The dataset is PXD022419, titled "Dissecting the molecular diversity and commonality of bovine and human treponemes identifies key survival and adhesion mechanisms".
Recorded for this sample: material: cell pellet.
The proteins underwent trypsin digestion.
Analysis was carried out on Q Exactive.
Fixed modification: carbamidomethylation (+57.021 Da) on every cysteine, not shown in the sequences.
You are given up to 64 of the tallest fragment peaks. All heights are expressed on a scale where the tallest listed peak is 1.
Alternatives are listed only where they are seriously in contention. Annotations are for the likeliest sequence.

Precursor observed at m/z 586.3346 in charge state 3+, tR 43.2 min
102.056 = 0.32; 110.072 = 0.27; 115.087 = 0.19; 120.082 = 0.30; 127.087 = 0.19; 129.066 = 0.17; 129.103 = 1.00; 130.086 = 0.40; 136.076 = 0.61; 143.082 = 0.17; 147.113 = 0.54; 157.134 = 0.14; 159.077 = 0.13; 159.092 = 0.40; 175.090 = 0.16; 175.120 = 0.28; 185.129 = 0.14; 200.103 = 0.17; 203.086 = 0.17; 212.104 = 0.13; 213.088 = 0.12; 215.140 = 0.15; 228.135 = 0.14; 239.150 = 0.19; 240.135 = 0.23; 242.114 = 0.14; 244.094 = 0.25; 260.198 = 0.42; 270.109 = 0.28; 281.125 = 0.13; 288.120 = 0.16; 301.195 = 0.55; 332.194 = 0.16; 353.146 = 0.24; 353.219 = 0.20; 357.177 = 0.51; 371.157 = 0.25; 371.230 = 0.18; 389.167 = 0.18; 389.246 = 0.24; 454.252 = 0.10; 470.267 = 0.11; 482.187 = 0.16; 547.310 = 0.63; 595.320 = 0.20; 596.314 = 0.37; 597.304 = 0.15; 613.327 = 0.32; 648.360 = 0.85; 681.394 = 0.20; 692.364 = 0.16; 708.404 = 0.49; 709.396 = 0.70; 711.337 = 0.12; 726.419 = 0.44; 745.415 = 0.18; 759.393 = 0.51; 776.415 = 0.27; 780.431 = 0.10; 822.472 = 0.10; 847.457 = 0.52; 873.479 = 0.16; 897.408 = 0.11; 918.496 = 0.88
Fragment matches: [(147.113, "y_1"), (260.198, "y_2"), (389.246, "y_3"), (547.310, "y_5"), (648.360, "y_6"), (776.415, "y_7"), (847.457, "y_8"), (918.496, "y_9"), (613.327, "b_5"), (726.419, "b_6"), (129.103, "y_1-H2O"), (130.086, "y_1-NH3"), (371.230, "y_3-H2O"), (759.393, "y_7-NH3"), (239.150, "b_2-H2O"), (240.135, "b_2-NH3"), (353.219, "b_3-NH3"), (595.320, "b_5-H2O"), (596.314, "b_5-NH3"), (708.404, "b_6-H2O"), (709.396, "b_6-NH3"), (822.472, "b_7-NH3"), (115.087, "internal AA-CO"), (143.082, "internal AA"), (157.134, "internal IA-CO"), (159.077, "internal TG"), (185.129, "internal IA"), (200.103, "internal AQ"), (228.135, "internal IN"), (244.094, "internal NE"), (270.109, "internal GTE-H2O"), (288.120, "internal GTE"), (357.177, "internal INE"), (389.167, "internal TGTE"), (470.267, "internal INEL"), (102.056, "E immonium")]
Putative IDs:
1) QKINELIAAQTGTEIK [99%]
Error: +5.1 ppm | Intensity explained: 68% | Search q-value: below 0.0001 | Observed mass: 1755.982 Da